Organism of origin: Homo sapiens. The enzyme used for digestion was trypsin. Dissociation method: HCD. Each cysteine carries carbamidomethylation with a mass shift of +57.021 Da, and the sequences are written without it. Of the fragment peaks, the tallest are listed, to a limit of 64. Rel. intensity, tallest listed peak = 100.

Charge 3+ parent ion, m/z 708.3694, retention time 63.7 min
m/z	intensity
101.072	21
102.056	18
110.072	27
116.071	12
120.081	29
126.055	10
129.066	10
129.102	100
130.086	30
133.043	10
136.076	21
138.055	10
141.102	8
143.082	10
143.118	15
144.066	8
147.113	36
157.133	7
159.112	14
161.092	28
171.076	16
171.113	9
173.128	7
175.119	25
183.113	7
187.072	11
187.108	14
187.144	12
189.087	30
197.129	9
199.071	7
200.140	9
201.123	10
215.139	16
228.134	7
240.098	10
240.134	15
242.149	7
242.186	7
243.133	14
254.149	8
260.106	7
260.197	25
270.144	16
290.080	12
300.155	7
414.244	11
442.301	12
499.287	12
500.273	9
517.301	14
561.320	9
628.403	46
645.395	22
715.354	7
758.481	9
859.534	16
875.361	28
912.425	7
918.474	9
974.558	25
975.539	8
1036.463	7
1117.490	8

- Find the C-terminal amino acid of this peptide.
  Lysine [K].

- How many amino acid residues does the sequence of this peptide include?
  It has 18 residues.

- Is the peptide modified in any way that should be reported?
  The answer is no.

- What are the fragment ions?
  y1 +K: 147.113
y2 +L: 260.197
y4 +QE: 517.301
y5 +K: 645.395
y6 +L: 758.481
y7 +T: 859.534
y8 +D: 974.558
y15++: 918.474
b2 +TS: 189.087
b9: 1036.463
y1-H2O: 129.102
y1-NH3: 130.086
y2-H2O: 242.186
y4-H2O: 499.287
y4-NH3: 500.273
b2-H2O: 171.076
b3-H2O: 270.144
a2: 161.092
imm(Q): 101.072
imm(E): 102.056
imm(C(cam)): 133.043

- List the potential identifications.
  #1 TSVCEKTETIDTLKQELK, probability 0.99